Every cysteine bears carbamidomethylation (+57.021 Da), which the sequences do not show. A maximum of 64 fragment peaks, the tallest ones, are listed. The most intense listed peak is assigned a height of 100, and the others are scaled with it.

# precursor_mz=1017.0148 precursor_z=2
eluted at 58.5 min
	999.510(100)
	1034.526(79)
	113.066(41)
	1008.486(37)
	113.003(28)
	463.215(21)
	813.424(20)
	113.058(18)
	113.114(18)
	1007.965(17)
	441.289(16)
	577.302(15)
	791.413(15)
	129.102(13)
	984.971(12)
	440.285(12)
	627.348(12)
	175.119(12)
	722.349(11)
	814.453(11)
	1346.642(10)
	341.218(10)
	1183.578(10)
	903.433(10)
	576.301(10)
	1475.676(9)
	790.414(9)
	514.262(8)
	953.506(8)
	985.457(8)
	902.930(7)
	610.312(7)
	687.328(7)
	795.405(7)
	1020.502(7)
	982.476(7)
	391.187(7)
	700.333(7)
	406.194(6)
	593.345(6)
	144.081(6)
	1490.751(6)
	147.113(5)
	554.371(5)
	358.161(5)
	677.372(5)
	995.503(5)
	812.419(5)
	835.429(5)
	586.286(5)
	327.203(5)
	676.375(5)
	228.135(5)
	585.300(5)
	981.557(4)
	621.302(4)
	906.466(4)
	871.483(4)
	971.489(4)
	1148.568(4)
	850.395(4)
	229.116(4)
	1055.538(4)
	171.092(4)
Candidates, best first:
1) RIAVVCANDPNTEYAIAR [low, 60%]
Peak annotations: {"175.119": "y1", "593.345": "y5", "1034.526": "y9", "999.510": "b9", "982.476": "b9-NH3", "1008.486": "precursor-NH3^2"}

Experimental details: Digestion was done with trypsin. Spectra were recorded on Orbitrap Exploris 480 using HCD fragmentation.